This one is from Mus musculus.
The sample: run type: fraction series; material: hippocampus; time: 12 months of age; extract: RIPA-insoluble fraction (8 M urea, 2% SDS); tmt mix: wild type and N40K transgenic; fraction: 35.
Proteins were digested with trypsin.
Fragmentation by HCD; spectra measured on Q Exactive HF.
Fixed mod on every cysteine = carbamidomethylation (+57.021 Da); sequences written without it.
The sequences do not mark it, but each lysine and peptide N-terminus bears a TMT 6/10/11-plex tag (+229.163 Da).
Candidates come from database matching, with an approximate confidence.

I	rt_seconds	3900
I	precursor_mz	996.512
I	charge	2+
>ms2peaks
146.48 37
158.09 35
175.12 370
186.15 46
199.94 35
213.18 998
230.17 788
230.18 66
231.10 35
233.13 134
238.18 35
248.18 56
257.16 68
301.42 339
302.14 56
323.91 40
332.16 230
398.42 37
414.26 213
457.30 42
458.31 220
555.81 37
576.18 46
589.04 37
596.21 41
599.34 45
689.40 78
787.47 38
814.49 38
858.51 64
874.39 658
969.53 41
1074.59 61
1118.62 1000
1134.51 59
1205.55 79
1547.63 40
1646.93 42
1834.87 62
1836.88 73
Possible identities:
1. PSANCDPYAVTEAIVR (fairly confident)
Mods: only the fixed ones | Formula: C83[13C]4H139N22[15N]O28S | Calculated mass: 1990.9985 Da | Explained intensity: 62% | Backbone bonds with an ion: 7 of 15 | Observed mass: 1991.009 Da
Fragment assignments: y1 at 175.12, y4 at 458.31, y7 at 787.47, y8 at 858.51, y10 at 1118.62, b2 at 414.26, b4 at 599.34, b6 at 874.39, b8 at 1134.51, b9 at 1205.55, y1-NH3 at 158.09, y2-NH3 at 257.16, a3 at 457.30, int TE at 231.10, int TEA at 302.14, int PYA at 332.16, cleaved tag at 230.17